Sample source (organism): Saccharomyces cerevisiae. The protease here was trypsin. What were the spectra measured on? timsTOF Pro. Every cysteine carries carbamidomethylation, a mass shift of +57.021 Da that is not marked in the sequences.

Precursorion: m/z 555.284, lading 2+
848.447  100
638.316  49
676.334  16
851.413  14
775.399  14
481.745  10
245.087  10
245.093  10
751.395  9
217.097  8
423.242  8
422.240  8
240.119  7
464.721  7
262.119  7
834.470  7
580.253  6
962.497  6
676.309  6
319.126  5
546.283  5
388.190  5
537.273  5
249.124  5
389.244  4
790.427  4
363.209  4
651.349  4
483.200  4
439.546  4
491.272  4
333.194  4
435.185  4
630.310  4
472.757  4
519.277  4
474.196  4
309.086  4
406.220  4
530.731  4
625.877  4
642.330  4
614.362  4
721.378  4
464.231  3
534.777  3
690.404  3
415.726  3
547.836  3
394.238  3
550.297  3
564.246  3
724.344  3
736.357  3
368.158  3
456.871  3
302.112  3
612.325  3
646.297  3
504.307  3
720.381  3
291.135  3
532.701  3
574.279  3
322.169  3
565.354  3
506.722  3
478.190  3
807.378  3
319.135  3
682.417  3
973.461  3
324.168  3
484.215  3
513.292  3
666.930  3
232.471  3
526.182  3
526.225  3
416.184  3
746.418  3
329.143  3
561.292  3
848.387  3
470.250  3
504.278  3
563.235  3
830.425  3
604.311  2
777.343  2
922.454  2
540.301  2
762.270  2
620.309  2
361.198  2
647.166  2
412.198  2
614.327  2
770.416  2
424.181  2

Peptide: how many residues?
Its length is 10 residues.

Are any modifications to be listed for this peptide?
None to report.

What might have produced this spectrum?
FNPLTDFAGK (very high)

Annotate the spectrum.
245.093 [b(2)-NH3], 262.119 [b(2)], 415.726 [y(8)-H2O^2], 422.240 [y(4)], 435.185 [internal TDFA], 481.745 [y(9)^2], 537.273 [y(5)], 546.283 [precursor-H2O^2], 620.309 [y(6)-H2O], 638.316 [y(6)], 751.395 [y(7)], 830.425 [y(8)-H2O], 848.447 [y(8)], 962.497 [y(9)]

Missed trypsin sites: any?
It has none.

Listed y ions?
y4, y5, y6, y7, y8 and y9.

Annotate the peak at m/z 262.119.
The m/z 262.119 peak is b(2), meaning the first 2 residues (FN), charge 1+.